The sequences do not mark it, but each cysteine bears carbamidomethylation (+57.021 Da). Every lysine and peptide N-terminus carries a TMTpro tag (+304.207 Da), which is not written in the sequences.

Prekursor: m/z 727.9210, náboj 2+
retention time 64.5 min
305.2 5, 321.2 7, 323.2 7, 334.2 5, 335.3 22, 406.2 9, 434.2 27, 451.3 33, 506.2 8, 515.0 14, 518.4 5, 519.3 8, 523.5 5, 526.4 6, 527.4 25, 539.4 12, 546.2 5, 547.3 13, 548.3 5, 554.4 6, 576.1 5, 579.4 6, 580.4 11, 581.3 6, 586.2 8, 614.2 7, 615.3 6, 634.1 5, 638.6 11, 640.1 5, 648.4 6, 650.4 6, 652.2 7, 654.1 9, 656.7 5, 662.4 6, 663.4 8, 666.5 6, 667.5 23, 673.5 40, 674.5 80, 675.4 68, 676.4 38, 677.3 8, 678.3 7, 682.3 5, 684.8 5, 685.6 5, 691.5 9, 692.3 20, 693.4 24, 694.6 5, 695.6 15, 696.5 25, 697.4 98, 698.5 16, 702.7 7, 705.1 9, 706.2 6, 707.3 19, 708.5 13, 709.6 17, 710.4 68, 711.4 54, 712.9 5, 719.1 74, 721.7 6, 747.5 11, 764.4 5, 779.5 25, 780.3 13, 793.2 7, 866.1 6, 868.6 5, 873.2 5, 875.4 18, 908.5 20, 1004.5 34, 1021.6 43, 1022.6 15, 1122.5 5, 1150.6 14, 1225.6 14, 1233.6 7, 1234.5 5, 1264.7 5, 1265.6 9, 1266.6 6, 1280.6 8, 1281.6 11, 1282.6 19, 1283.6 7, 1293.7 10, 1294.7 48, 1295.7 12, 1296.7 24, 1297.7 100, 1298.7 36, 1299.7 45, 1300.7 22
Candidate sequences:
* EIEAQEK, probability 65%
* ELEAQEK, probability 35%
I/L variants: identical fragment masses.
Observed mass: 1453.827 Da
Assigned peaks (first sequence):
451.3  y1
580.4  y2
779.5  y4
908.5  y5
1021.6  y6
434.2  b1
547.3  b2
747.5  b4
875.4  b5
1004.5  b6
406.2  a1
519.3  a2
648.4  a3
719.1  p-H2O++
548.3  b2 iso1
581.3  y2 iso1
780.3  y4 iso1
1022.6  y6 iso1

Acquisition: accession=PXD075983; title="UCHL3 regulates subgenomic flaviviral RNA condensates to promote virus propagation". Sample source (organism): Homo sapiens. Sample conditions: strain: HEK293; material: streptavidin pulldown of cell lysate; extract: biotinylated proteins (BASU proximity labelling, streptavidin enrichment); mixed conditions: ZIKV sfRNA-BoxB or control RNA motif, Zika virus or mock infection. Proteins were subjected to digestion with trypsin. Fragmentation by CID; spectra measured on Q Exactive HF. Fragment tolerance: 0.5 m/z.